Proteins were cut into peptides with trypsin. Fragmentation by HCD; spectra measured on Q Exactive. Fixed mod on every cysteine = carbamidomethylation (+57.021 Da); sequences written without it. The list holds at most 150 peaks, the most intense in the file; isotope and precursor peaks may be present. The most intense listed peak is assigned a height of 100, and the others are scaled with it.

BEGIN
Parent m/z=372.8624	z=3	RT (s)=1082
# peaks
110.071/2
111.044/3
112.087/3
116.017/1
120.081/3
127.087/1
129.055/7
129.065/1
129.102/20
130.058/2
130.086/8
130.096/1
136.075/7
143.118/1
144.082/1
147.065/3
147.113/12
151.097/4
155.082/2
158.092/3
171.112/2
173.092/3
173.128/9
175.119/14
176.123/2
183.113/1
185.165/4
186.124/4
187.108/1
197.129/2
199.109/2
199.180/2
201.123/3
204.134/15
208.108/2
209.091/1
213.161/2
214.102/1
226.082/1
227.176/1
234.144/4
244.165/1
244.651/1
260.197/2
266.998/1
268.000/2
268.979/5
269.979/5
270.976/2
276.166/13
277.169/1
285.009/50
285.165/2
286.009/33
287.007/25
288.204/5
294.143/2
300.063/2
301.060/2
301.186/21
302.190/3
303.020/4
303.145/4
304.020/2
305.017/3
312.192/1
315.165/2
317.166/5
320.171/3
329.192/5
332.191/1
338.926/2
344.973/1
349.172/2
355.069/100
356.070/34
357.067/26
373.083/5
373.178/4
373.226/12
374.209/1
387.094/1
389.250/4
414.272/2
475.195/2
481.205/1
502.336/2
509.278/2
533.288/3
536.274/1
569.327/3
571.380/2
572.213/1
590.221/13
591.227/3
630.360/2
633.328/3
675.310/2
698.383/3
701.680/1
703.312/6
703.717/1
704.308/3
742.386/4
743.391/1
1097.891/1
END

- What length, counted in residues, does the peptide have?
  A total of 10 residues.

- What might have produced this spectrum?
  KGECDLIPGK (prob. 0.99)

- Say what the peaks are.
  y1-18: 129.102
y1-17: 130.086
y1: 147.113
y3^2: 151.097
b2: 186.124
y2-17: 187.108
y2: 204.134
y3: 301.186
y3 M+1: 302.190
b3: 315.165
y4: 414.272
b4: 475.195
b5-18: 572.213
b5: 590.221
b5 M+1: 591.227
a6: 675.310
b6: 703.312